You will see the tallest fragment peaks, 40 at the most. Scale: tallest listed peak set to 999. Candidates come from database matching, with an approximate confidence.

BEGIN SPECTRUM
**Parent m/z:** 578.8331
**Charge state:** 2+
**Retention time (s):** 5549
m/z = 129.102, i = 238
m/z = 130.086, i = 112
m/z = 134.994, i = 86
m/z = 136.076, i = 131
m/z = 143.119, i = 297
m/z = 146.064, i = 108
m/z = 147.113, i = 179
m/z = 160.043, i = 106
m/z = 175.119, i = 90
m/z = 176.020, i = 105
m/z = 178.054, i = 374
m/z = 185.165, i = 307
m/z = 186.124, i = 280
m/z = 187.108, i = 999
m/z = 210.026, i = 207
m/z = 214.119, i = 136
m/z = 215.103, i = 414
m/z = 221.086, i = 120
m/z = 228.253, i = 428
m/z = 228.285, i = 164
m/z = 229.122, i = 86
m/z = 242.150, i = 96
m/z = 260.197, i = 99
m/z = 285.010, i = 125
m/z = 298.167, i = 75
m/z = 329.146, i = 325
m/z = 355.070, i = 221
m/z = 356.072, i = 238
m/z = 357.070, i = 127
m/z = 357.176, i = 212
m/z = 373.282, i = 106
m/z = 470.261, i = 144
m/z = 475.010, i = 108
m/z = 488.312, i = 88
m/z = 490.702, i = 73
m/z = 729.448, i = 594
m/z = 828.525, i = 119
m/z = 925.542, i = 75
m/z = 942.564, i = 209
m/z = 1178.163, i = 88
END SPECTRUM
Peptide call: DVNVGALDIIK
Confidence: 0.99
Calculated mass: 1155.6499 Da
Precursor mass error: +1.5 ppm
Matched intensity: 53%
Cleavages seen: 7 of 10
Precursor neutral mass: 1155.652 Da
Residues whose order the peaks leave open: D1-V2, G5-L7
Assignments:
- y1-H2O, 129.102
- y1-NH3, 130.086
- y1, 147.113
- VN-CO internal, 186.124
- a2, 187.108
- VN internal, 214.119
- b2, 215.103
- GAL internal, 242.150
- y2, 260.197
- b3, 329.146
- GALD internal, 357.176
- y3, 373.282
- y4, 488.312
- y7, 729.448
- y8, 828.525
- y9-NH3, 925.542
- y9, 942.564

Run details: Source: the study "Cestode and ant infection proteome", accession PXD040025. Sample from Temnothorax nylanderi. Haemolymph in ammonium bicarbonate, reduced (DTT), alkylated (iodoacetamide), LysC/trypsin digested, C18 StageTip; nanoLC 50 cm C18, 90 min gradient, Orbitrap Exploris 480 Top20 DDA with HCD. Cleavage enzyme: trypsin. Fragmented using HCD.